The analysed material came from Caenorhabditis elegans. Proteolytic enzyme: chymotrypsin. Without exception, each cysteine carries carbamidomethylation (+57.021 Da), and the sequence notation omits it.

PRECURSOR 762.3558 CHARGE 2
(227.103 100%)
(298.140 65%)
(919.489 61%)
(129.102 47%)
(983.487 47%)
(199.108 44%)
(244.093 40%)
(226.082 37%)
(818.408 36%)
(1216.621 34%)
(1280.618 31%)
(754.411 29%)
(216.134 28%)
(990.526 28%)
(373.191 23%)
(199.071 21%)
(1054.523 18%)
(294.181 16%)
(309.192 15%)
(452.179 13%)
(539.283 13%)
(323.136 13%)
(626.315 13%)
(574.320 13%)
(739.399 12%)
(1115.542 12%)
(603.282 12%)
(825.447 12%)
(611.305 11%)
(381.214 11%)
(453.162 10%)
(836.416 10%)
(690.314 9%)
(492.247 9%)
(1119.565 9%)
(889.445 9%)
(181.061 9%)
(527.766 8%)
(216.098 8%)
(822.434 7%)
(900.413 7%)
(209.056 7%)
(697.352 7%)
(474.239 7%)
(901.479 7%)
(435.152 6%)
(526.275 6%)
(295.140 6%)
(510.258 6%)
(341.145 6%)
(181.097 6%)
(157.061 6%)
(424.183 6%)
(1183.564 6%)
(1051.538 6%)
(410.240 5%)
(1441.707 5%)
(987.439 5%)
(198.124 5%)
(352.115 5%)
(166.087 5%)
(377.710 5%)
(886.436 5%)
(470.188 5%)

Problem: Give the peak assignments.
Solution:
- 166.087: y1
- 294.181: y2
- 381.214: y3
- 510.258: y4
- 611.305: y5
- 739.399: y6
- 886.436: y7
- 983.487: y8
- 492.247: y8 2+
- 1054.523: y9
- 527.766: y9 2+
- 1183.564: y10
- 1280.618: y11
- 244.093: b2
- 341.145: b3
- 470.188: b4
- 822.434: y7-CH4SO
- 919.489: y8-CH4SO
- 990.526: y9-CH4SO
- 1119.565: y10-CH4SO
- 1216.621: y11-CH4SO
- 226.082: b2-H2O
- 323.136: b3-H2O
- 452.179: b4-H2O
- 453.162: b4-NH3
- 216.098: a2
- 298.140: internal-PEA
- 373.191: internal-PM[Oxidation]K
- 474.239: internal-PM[Oxidation]KT
- 603.282: internal-PM[Oxidation]KTE
- 690.314: internal-PM[Oxidation]KTES

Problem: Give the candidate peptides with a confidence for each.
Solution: {"ENPEAPM[Oxidation]KTESKF": "almost certain"}

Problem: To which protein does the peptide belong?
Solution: Large ribosomal subunit protein bL28m (mrpl-28, O76606), residues 277 to 289.

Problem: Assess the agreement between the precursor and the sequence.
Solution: Theory gives m/z 762.3560; the error is then -0.2 ppm.